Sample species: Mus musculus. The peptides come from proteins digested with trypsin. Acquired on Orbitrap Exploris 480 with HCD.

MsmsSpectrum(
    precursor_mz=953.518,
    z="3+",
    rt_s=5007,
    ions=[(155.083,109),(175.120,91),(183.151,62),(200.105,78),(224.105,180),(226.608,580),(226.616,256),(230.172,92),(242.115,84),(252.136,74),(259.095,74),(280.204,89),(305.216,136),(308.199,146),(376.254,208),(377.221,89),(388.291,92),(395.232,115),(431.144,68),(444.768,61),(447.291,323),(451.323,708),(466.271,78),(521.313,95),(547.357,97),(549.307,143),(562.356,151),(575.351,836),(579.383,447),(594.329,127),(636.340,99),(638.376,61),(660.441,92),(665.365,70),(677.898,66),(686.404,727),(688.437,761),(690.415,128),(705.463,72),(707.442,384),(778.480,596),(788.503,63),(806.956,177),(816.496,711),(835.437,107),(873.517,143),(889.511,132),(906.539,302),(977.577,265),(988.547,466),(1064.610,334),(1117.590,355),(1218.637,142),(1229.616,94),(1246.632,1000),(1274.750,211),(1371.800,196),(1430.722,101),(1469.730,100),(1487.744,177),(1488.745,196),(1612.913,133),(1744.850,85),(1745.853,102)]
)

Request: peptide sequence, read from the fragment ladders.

A precursor at m/z 953.518 with charge 3+ means a neutral mass of 2857.532 Da.

y ions in order from the C-terminus, measured from water plus a proton (19.018):
y1 451.323: +432.305 = K(+304.21)
y2 579.383: +128.060 = Q
y3 707.442: +128.059 = Q
y4 778.480: +71.038 = A
y5 906.539: +128.059 = Q
y6 977.577: +71.038 = A
y7 1064.610: +87.033 = S
y9 1274.750: +210.140 = perhaps L/I + P (order unknown)
y10 1371.800: +97.050 = P
y 1612.913: +241.113 = a gap (residues unknown)
From the final y ion to the whole peptide (MH+): 1245.63 = a gap (residues unknown)

Starting from a proton (1.007), the b series reads from the N-terminus:
b1 376.254: +375.247 = A with the terminal +304.21
b2 447.291: +71.037 = A
b3 575.351: +128.060 = Q
b4 688.437: +113.086 = L/I
b5 816.496: +128.059 = Q
b6 873.517: +57.021 = G
b7 988.547: +115.030 = D
b8 1117.590: +129.043 = E
b9 1246.632: +129.042 = E
b11 1430.722: +184.090 = perhaps P + S (order unknown)
b12 1487.744: +57.022 = G

Reading, N- to C-terminus: [+304.2071]-AAQLQGDEE<184.090>GP<210.140>SAQAQQK[+304.2071] (unresolved stretches are given as masses). L = Leu or Ile.

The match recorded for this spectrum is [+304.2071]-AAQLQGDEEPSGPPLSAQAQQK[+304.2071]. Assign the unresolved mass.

184.090 Da is PS, whose residues add up to 184.085.
210.140 Da is PL, whose residues add up to 210.137.
Whole peptide: calculated 2857.507 Da, measured 2857.532.

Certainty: high
Peak assignments: 451.323 (y1) | 579.383 (y2) | 707.442 (y3) | 778.480 (y4) | 906.539 (y5) | 977.577 (y6) | 1064.610 (y7) | 1274.750 (y9) | 1371.800 (y10) | 686.404 (y10^2) | 1612.913 (y13) | 806.956 (y13^2) | 376.254 (b1) | 447.291 (b2) | 575.351 (b3) | 688.437 (b4) | 816.496 (b5) | 873.517 (b6) | 988.547 (b7) | 1117.590 (b8) | 1246.632 (b9) | 1430.722 (b11) | 1487.744 (b12) | 562.356 (y2-17) | 690.415 (y3-17) | 889.511 (y5-17) | 677.898 (y10-17^2) | 1229.616 (b9-17) | 1469.730 (b12-18) | 547.357 (a3) | 660.441 (a4) | 788.503 (a5) | 1218.637 (a9) | 155.083 (internal-GP) | 200.105 (internal-AQ) | 224.105 (internal-PSG-18) | 242.115 (internal-PSG) | 252.136 (internal-GPP) | 259.095 (internal-EE) | 308.199 (internal-PPL) | 395.232 (internal-PPLS) | 431.144 (internal-GDEE) | 466.271 (internal-PPLSA) | 549.307 (internal-PSGPPL) | 594.329 (internal-PPLSAQ) | 305.216 (tag ion) | 1488.745 (b12 13C)